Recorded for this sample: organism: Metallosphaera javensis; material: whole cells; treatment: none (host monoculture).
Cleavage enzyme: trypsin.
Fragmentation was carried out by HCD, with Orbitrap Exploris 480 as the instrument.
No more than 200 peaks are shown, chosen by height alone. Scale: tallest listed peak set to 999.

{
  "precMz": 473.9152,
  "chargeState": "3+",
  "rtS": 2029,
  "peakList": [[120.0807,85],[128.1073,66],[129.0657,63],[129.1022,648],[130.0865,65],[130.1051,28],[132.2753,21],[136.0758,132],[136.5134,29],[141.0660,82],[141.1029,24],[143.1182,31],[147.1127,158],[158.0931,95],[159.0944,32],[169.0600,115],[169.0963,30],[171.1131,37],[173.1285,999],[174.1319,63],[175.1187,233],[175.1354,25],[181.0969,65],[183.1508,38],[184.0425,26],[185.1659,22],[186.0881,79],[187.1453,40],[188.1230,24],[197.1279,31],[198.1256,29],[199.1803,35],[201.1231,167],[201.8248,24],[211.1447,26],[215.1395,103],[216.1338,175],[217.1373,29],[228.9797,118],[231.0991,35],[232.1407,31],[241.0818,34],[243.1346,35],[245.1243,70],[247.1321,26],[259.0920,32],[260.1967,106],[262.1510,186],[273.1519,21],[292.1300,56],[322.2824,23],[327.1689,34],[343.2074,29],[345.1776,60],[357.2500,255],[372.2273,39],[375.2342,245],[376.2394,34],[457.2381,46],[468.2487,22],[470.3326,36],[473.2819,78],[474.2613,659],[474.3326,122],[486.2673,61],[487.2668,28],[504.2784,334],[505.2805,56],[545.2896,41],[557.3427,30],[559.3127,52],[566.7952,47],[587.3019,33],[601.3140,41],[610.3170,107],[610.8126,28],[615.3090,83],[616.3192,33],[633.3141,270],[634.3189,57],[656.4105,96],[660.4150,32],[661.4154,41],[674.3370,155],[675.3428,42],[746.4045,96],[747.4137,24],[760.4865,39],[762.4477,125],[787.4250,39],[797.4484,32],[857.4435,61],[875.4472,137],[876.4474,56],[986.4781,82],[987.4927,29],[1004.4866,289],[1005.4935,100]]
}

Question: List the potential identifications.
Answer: SLSKEELEQ[Deamidated]LSR
How sure: 0.99
Other possibilities: none close

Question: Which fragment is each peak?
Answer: 158.0931 = y1-NH3, 173.1285 = a2, 174.1319 = a2 M+1, 175.1187 = y1, 188.1230 = y3++, 198.1256 = int. SK-H2O, 201.1231 = b2, 215.1395 = int. EL-CO, 216.1338 = int. SK, 217.1373 = int. SK M+1, 231.0991 = int. EE-CO, 241.0818 = int. EE-H2O, 243.1346 = int. EL, 245.1243 = y2-NH3, 259.0920 = int. EE, 262.1510 = y2, 273.1519 = b5++, 327.1689 = int. SKE-H2O, 345.1776 = int. SKE, 375.2342 = y3, 376.2394 = y3 M+1, 486.2673 = y4-H2O, 487.2668 = y4-H2O M+1, 504.2784 = y4, 505.2805 = y4 M+1, 545.2896 = b5, 566.7952 = y9++, 601.3140 = y10-H2O++, 610.3170 = y10++, 615.3090 = y5-H2O, 633.3141 = y5, 634.3189 = y5 M+1, 674.3370 = b6, 675.3428 = b6 M+1, 746.4045 = y6, 747.4137 = y6 M+1, 787.4250 = b7, 857.4435 = y7-H2O, 875.4472 = y7, 876.4474 = y7 M+1, 986.4781 = y8-H2O, 1004.4866 = y8, 1005.4935 = y8 M+1

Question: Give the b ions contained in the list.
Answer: b2, b5, b6 and b7.

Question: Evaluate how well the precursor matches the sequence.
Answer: Calculated m/z: 473.9157; error: -1.1 ppm.

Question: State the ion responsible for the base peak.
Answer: The signal at m/z 173.1285 corresponds to a2, namely the first 2 residues (SL), charge 1+, minus CO.

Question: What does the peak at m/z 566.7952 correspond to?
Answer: m/z 566.7952 is due to y9++, that is, the last 9 residues (KEELEQLSR), charge 2+.